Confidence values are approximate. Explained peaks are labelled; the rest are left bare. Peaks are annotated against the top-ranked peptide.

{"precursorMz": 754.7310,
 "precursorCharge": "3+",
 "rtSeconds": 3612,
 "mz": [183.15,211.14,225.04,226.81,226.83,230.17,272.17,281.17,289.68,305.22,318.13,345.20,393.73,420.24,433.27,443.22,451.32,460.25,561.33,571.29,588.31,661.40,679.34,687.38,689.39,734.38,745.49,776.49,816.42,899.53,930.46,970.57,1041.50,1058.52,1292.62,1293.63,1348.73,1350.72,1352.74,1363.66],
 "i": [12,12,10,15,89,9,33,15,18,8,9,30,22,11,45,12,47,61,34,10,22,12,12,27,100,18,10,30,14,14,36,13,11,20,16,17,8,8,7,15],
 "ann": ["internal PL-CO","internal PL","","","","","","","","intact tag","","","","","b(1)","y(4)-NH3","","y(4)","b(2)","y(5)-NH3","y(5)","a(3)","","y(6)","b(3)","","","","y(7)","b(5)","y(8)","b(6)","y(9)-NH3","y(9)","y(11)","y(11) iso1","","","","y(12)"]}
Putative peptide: [TMTpro]-QQQPLASFQNEVQPSTR (very strong)
Modifications: a TMTpro tag on the N-terminus; Molecular formula: C91[13C]7H157N27[15N]2O32; Mass error: -0.6 ppm; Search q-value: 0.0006; Order taken from the database: P4-L5, S7-F8, P14-R17

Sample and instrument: enzyme=trypsin. The instrument in this experiment was Orbitrap Fusion Lumos.